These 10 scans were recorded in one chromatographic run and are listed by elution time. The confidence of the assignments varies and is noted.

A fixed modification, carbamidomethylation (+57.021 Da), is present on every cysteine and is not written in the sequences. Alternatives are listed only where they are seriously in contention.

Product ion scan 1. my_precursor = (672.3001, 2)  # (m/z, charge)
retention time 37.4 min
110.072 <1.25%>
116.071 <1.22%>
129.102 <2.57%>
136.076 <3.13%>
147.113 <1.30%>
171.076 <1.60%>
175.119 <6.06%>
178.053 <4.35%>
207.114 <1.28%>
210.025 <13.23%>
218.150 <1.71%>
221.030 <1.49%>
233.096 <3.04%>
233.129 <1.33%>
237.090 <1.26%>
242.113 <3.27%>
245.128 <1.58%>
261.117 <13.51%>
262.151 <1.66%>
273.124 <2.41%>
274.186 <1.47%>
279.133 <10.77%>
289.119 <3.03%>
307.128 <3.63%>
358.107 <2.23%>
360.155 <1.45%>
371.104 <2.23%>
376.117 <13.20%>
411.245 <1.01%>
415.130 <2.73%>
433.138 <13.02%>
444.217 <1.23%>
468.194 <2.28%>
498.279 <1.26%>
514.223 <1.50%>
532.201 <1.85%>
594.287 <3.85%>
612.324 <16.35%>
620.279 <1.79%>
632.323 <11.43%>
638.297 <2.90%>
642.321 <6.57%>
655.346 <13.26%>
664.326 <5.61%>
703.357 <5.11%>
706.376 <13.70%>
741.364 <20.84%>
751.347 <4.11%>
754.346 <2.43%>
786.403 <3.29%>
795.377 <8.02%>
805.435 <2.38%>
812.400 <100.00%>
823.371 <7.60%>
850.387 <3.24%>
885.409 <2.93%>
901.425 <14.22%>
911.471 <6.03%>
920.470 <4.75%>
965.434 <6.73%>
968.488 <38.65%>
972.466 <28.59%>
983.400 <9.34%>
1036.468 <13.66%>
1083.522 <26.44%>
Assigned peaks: 175.119 -> y1 | 274.186 -> y2 | 411.245 -> y3 | 498.279 -> y4 | 612.324 -> y5 | 741.364 -> y6 | 812.400 -> y7 | 911.471 -> y8 | 968.488 -> y9 | 1083.522 -> y10 | 376.117 -> b3 | 433.138 -> b4 | 532.201 -> b5 | 795.377 -> y7-NH3 | 358.107 -> b3-H2O | 415.130 -> b4-H2O | 233.096 -> a2 | 110.072 -> imm(H)
Plausible peptides:
  [Formyl]-TMDGVAENSHVR 0.85
Formula: C53H86N18O21S
Monoisotopic mass: 1342.5936 Da
Precursor mass error: -5.9 ppm
Explained intensity: 51%
From protein: Betaine lipid synthase (BTA1, Q6DN05)
Protein positions: 512-523

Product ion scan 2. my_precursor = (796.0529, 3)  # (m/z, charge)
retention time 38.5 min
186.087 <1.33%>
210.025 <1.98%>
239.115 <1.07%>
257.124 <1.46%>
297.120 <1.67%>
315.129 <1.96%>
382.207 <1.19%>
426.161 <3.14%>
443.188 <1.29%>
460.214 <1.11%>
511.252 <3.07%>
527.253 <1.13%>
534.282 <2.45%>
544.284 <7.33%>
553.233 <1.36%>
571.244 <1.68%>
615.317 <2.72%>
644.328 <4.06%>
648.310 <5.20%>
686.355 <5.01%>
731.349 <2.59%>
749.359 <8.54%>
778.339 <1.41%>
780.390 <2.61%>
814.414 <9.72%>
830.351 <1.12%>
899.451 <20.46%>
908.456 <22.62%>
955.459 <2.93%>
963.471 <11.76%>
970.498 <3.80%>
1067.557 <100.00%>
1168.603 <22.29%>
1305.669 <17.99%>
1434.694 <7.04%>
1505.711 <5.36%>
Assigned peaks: 544.284 -> y5 | 615.317 -> y6 | 686.355 -> y7 | 814.414 -> y8 | 970.498 -> y10 | 1067.557 -> y11 | 534.282 -> y11^2+ | 1168.603 -> y12 | 1305.669 -> y13 | 1434.694 -> y14 | 908.456 -> y19^2+ | 186.087 -> b2 | 315.129 -> b3 | 443.188 -> b4 | 571.244 -> b5 | 527.253 -> y5-NH3 | 644.328 -> y13-H2O^2+ | 899.451 -> y19-H2O^2+ | 963.471 -> y20-H2O^2+ | 297.120 -> b3-H2O | 426.161 -> b4-NH3 | 553.233 -> b5-H2O | 239.115 -> int. HT | 257.124 -> int. QQ | 382.207 -> int. PGVQ | 511.252 -> int. PAAAAE
Plausible peptides:
  QGQ[Deamidated]QQPAAAAEHTPGVQAAPTGNR 0.75
  Q[Deamidated]GQQQPAAAAEHTPGVQAAPTGNR 0.15
  QGQQ[Deamidated]QPAAAAEHTPGVQAAPTGNR 0.05
From protein: Uncharacterized protein (CHLRE_06g278102v5, A0A2K3DNW4)
Protein positions: 169-192

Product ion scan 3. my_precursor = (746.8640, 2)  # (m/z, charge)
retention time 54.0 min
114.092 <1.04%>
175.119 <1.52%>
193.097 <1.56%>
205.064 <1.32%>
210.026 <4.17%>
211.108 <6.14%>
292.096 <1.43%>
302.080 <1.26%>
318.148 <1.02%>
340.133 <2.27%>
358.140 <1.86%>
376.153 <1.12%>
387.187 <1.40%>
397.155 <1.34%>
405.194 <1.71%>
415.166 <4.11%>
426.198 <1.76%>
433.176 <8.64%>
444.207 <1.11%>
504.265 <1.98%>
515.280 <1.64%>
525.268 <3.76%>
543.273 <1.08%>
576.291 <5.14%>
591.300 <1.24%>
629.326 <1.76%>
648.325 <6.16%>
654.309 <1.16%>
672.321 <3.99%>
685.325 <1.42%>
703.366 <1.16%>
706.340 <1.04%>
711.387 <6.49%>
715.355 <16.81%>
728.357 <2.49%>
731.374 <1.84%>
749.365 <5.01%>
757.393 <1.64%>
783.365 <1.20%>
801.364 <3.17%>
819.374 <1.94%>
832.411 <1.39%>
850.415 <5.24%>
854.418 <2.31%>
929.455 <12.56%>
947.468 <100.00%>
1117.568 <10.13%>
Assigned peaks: 405.194 -> y3 | 504.265 -> y4 | 591.300 -> y5 | 648.325 -> y6 | 749.365 -> y7 | 850.415 -> y8 | 947.468 -> y9 | 1117.568 -> y11 | 376.153 -> b3 | 433.176 -> b4 | 387.187 -> y3-H2O | 832.411 -> y8-H2O | 929.455 -> y9-H2O | 211.108 -> b2-H2O | 358.140 -> b3-H2O | 415.166 -> b4-H2O | 114.092 -> a1 | 205.064 -> int. M[Oxidation]G | 292.096 -> int. SM[Oxidation]G | 318.148 -> int. M[Oxidation]GL | 444.207 -> int. PTTGS | 543.273 -> int. PTTGSV
Plausible peptides:
  [Acetyl]-VSM[Oxidation]GLPTTGSVEEK 0.85
Formula: C62H105N15O25S
Monoisotopic mass: 1491.7127 Da
Precursor mass error: +0.5 ppm
Explained intensity: 71%
From protein: CR057 protein (CHLRE_03g172300v5, Q84X74)
Protein positions: 336-349

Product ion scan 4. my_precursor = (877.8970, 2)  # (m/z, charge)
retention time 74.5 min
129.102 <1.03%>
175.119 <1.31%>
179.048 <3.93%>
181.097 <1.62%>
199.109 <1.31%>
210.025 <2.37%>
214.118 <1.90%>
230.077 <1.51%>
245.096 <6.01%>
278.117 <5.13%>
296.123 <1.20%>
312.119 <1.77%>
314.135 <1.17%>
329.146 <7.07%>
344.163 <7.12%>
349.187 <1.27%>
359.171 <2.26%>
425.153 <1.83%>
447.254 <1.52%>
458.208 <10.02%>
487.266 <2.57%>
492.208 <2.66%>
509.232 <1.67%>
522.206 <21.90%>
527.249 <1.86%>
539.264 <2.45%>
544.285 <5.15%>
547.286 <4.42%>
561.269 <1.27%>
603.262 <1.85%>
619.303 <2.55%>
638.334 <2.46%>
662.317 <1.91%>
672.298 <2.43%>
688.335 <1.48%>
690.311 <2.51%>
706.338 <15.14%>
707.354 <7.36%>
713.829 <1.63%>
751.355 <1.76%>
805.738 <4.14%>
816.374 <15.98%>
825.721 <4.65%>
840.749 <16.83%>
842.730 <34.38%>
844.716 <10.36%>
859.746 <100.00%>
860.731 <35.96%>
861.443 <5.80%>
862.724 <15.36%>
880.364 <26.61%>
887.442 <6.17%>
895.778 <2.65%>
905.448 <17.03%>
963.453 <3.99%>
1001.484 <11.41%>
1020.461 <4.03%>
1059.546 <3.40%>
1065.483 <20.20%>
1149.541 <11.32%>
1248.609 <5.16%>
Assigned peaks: 179.048 -> y1 | 278.117 -> y2 | 425.153 -> y3 | 522.206 -> y4 | 880.364 -> y8 | 1065.483 -> y10 | 713.829 -> y13^2+ | 214.118 -> b2 | 329.146 -> b3 | 527.249 -> b5 | 690.311 -> b6 | 458.208 -> y4-CH4SO | 816.374 -> y8-CH4SO | 1001.484 -> y10-CH4SO | 312.119 -> b3-NH3 | 509.232 -> b5-H2O | 672.298 -> b6-H2O | 662.317 -> a6 | 296.123 -> int. DPT-H2O | 314.135 -> int. DPT | 344.163 -> int. PM[Oxidation]V | 349.187 -> int. YGK | 359.171 -> int. PGGF | 547.286 -> int. PTYGK | 603.262 -> int. PGGFPM[Oxidation]
Plausible peptides:
  VNDPTYGKPGGFPM[Oxidation]VC 0.99
Formula: C77H115N19O24S2
Monoisotopic mass: 1753.7804 Da
Precursor mass error: -0.5 ppm
Explained intensity: 32%
From protein: Phospholipid/glycerol acyltransferase domain-containing protein (CHLRE_05g248150v5, A0A2K3DS05)
Protein positions: 207-222
Termini: one end was not made by the enzyme

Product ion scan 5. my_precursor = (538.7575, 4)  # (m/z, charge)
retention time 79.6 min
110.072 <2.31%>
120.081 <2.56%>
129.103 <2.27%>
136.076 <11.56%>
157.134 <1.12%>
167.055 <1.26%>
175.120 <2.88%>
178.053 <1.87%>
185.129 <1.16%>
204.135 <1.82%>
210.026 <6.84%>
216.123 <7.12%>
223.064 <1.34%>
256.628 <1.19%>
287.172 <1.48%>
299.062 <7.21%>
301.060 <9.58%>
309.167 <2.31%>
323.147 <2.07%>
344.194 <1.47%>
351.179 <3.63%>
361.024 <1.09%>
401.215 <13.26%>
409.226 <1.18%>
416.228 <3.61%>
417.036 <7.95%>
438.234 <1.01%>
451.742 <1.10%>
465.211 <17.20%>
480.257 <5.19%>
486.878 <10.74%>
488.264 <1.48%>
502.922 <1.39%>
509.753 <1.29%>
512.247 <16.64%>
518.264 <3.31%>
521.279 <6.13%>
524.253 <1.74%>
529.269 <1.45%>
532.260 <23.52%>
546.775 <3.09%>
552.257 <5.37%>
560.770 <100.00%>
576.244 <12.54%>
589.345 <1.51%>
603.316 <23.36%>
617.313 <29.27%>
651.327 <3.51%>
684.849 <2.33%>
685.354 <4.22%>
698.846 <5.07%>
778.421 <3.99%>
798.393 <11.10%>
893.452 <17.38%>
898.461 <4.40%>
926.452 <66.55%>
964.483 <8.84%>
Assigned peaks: 204.135 -> y2 | 465.211 -> y5 | 488.264 -> b3 | 651.327 -> b4 | 798.393 -> b5 | 926.452 -> b6 | 532.260 -> b7^2+ | 560.770 -> b8^2+ | 617.313 -> b9^2+ | 698.846 -> b10^2+ | 129.103 -> y1-H2O | 287.172 -> y3-CH4SO | 344.194 -> y4-CH4SO | 401.215 -> y5-CH4SO | 576.244 -> y6-NH3 | 552.257 -> b8-NH3^2+ | 898.461 -> a6 | 323.147 -> int. QHG | 110.072 -> imm(H) | 120.081 -> imm(F) | 136.076 -> imm(Y)
Plausible peptides:
  RLW[Dioxidation]YFQHGLYYQGGM[Oxidation]GK 0.85
Formula: C100H138N26O26S
Monoisotopic mass: 2150.9996 Da
Precursor mass error: +0.6 ppm
Explained intensity: 64%
From protein: Betaine lipid synthase (BTA1, Q6DN05)
Protein positions: 400-416

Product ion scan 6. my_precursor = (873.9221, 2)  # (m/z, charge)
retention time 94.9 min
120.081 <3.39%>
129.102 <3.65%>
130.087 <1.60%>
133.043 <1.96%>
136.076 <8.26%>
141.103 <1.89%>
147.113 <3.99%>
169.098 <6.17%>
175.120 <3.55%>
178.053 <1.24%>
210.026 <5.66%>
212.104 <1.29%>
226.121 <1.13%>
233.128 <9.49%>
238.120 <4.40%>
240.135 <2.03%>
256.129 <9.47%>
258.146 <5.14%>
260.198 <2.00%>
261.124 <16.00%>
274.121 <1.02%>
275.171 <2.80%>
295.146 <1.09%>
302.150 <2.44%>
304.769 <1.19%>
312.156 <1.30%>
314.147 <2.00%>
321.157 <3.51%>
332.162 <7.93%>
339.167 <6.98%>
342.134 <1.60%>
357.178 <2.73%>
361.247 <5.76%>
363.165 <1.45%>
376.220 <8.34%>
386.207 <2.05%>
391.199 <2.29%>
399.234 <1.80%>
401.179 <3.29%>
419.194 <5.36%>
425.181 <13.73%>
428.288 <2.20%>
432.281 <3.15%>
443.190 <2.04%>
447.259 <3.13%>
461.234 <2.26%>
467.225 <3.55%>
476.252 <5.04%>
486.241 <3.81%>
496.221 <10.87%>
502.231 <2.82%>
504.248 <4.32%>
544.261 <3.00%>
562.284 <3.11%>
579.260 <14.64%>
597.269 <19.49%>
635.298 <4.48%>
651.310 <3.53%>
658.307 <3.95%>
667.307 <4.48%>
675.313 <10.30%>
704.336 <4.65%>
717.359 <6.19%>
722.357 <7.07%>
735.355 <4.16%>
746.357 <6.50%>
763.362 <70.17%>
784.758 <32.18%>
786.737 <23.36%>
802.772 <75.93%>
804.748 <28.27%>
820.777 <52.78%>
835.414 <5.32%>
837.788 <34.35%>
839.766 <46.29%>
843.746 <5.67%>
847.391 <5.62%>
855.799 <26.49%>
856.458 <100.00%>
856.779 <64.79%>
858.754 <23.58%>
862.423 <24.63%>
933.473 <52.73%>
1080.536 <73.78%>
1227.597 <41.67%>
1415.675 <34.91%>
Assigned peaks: 147.113 -> y1 | 275.171 -> y2 | 376.220 -> y3 | 447.259 -> y4 | 562.284 -> y5 | 763.362 -> y7 | 862.423 -> y8 | 933.473 -> y9 | 1080.536 -> y10 | 1227.597 -> y11 | 1415.675 -> y13 | 261.124 -> b2 | 332.162 -> b3 | 419.194 -> b4 | 667.307 -> b6 | 129.102 -> y1-H2O | 130.087 -> y1-NH3 | 258.146 -> y2-NH3 | 658.307 -> y6-H2O | 735.355 -> y14-NH3^2+ | 314.147 -> b3-H2O | 401.179 -> b4-H2O | 502.231 -> b5-H2O | 233.128 -> a2 | 391.199 -> a4 | 238.120 -> int. PAS-H2O | 256.129 -> int. PAS | 357.178 -> int. PAST | 504.248 -> int. PASTF | 651.310 -> int. PASTFF | 120.081 -> imm(F) | 136.076 -> imm(Y)
Plausible peptides:
  YPASTFFAVSNS[Formyl]ATQK 0.85
Formula: C79H115N19O26
Monoisotopic mass: 1745.8261 Da
Precursor mass error: +2.0 ppm
Explained intensity: 38%
From protein: Uncharacterized protein (CHLRE_09g398700v5, A0A2K3DCZ6)
Protein positions: 160-175

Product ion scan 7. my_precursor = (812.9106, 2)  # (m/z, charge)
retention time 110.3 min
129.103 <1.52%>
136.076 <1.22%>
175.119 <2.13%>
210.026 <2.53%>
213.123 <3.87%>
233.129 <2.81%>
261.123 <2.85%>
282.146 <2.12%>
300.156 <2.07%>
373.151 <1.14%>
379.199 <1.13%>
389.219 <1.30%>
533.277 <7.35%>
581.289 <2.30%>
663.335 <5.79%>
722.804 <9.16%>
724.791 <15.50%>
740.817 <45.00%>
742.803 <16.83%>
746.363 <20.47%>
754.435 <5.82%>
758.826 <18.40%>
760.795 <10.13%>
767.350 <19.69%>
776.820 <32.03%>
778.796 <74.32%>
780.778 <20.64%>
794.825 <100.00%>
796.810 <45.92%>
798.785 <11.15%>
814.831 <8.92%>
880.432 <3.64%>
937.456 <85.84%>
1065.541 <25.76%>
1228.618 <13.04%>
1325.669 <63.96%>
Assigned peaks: 175.119 -> y1 | 581.289 -> y4 | 767.350 -> y6 | 880.432 -> y7 | 937.456 -> y8 | 1065.541 -> y9 | 533.277 -> y9^2+ | 1228.618 -> y10 | 1325.669 -> y11 | 663.335 -> y11^2+ | 213.123 -> b2 | 300.156 -> b3 | 282.146 -> b3-H2O | 379.199 -> b4-H2O | 389.219 -> int. PYK | 136.076 -> imm(Y)
Plausible peptides:
  [Formyl]-LASPYKGIGECFVR 0.85
Formula: C73H113N19O21S
Monoisotopic mass: 1623.8079 Da
Precursor mass error: -0.8 ppm
Explained intensity: 35%
From protein: ADP,ATP carrier protein (ABT, P27080)
Protein positions: 48-61

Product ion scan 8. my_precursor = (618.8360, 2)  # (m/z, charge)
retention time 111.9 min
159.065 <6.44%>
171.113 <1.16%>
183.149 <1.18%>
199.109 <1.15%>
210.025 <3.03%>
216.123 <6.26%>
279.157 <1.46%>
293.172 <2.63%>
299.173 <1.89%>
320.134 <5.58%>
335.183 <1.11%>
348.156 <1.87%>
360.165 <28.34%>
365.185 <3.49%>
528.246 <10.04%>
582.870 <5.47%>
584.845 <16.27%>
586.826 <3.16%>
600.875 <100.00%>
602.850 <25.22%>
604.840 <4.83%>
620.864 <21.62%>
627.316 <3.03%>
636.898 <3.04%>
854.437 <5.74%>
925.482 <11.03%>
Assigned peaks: 365.185 -> y2 | 528.246 -> y3 | 627.316 -> y4 | 854.437 -> y6 | 925.482 -> y7 | 199.109 -> b2 | 348.156 -> y2-NH3 | 171.113 -> a2
Plausible peptides:
  TPLANLVYW[Dioxidation]K 0.40

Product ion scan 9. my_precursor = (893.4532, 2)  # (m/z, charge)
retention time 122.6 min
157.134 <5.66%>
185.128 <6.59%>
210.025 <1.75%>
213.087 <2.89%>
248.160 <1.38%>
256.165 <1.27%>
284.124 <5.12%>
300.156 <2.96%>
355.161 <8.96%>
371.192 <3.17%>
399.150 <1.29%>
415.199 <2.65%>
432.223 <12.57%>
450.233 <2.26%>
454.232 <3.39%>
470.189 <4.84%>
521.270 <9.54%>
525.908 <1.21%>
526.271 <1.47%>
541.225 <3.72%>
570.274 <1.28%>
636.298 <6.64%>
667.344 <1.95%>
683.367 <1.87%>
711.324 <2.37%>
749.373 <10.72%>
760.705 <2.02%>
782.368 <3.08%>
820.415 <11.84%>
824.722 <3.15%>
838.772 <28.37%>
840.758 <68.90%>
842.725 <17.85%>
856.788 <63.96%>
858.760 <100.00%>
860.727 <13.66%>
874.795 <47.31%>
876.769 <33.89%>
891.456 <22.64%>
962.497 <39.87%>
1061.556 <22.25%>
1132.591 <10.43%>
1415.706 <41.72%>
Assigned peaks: 248.160 -> y2 | 450.233 -> y3 | 521.270 -> y4 | 636.298 -> y5 | 749.373 -> y6 | 820.415 -> y7 | 891.456 -> y8 | 962.497 -> y9 | 1061.556 -> y10 | 1132.591 -> y11 | 1415.706 -> y14 | 185.128 -> b2 | 256.165 -> b3 | 371.192 -> b4 | 432.223 -> y3-H2O | 157.134 -> a2 | 284.124 -> int. ADP | 300.156 -> int. LAD | 355.161 -> int. PDAA | 399.150 -> int. ADPD | 454.232 -> int. PDAAV
Plausible peptides:
  ALADPDAAVAAALDAW[Oxidation]TK 0.75

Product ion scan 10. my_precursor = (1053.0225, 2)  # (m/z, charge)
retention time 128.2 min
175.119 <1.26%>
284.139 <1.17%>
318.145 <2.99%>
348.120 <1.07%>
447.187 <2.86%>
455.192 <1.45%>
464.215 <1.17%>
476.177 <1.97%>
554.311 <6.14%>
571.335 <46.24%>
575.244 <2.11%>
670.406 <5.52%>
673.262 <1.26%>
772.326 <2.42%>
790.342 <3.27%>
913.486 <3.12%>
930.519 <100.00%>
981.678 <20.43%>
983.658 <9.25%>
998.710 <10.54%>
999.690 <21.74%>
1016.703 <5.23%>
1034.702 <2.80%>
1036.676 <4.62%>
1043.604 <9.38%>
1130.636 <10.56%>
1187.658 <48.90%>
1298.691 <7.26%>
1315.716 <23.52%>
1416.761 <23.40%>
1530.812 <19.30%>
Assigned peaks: 175.119 -> y1 | 571.335 -> y4 | 670.406 -> y5 | 930.519 -> y7 | 1043.604 -> y8 | 1130.636 -> y9 | 1187.658 -> y10 | 1315.716 -> y11 | 1416.761 -> y12 | 1530.812 -> y13 | 318.145 -> b2 | 447.187 -> b3 | 575.244 -> b4 | 790.342 -> b6 | 554.311 -> y4-NH3 | 913.486 -> y7-NH3 | 1298.691 -> y11-NH3 | 772.326 -> b6-H2O | 284.139 -> int. PW | 348.120 -> int. W[Dioxidation]E | 476.177 -> int. W[Dioxidation]EQ
Plausible peptides:
  VW[Dioxidation]EQNTQGSIPYVPWLR 0.90
Formula: C97H141N25O28
Monoisotopic mass: 2104.0378 Da
Precursor mass error: -3.5 ppm
Explained intensity: 80%
From protein: Betaine lipid synthase (BTA1, Q6DN05)
Protein positions: 244-260

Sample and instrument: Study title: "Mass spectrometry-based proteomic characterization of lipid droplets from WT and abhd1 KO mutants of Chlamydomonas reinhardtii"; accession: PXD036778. The origin of the sample is Chlamydomonas reinhardtii. Sample details: material: isolated lipid droplets; treatment: nitrogen starvation; genotype: abhd1-1 knockout. The peptides come from proteins digested with trypsin. Mass spectrometer used: Q Exactive HF.